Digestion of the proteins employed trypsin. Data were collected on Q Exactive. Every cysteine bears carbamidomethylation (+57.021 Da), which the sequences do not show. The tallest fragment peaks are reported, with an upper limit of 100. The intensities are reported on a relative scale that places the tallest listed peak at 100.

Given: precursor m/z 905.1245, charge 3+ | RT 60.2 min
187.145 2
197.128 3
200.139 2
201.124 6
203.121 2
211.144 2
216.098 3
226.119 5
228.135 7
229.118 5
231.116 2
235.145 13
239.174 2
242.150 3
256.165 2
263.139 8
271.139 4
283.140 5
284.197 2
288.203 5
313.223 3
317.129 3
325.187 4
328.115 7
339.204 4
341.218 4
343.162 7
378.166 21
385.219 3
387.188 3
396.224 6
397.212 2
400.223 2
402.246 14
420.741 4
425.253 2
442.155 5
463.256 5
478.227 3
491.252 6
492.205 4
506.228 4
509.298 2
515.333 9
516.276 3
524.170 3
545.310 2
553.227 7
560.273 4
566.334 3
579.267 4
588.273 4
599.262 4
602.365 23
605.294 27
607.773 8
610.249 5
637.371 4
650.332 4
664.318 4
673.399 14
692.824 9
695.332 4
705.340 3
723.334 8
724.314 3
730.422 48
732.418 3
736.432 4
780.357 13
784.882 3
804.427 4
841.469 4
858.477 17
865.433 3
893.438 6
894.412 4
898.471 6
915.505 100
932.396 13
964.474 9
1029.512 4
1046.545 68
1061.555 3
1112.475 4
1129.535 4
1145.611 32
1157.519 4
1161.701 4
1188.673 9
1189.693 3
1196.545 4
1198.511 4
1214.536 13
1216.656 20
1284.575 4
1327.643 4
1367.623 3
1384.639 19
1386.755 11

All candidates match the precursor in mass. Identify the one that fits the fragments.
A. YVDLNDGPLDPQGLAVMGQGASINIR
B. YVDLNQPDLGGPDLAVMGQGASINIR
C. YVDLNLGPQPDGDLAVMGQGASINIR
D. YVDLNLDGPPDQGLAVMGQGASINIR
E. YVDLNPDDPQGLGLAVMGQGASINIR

E

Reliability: 0.99
Peak labels: 200.139: int. LN-CO | 201.124: int. SI | 203.121: int. VM-CO | 216.098: int. GAS | 226.119: int. PQ | 228.135: int. LN | 229.118: int. DL | 231.116: int. VM | 235.145: a2 | 242.150: int. GLA | 263.139: b2 | 283.140: int. PQG | 284.197: int. LGL | 288.203: y2 | 317.129: int. MGQ | 325.187: int. LNP | 328.115: int. PDD | 341.218: int. INI | 343.162: int. DLN | 378.166: b3 | 385.219: y3-NH3 | 396.224: int. PQGL | 402.246: y3 | 420.741: y8-H2O++ | 442.155: int. NPDD | 463.256: a4 | 491.252: b4 | 515.333: y4 | 553.227: int. PDDPQ | 566.334: int. PQGLGL | 588.273: b5-NH3 | 602.365: y5 | 605.294: b5 | 610.249: int. PDDPQG | 673.399: y6 | 730.422: y7 | 858.477: y8 | 898.471: y9-NH3 | 915.505: y9 | 932.396: b8 | 1029.512: y10-NH3 | 1046.545: y10 | 1145.611: y11 | 1157.519: b10 | 1214.536: b11 | 1216.656: y12 | 1367.623: b13-NH3 | 1384.639: b13 | 1386.755: y14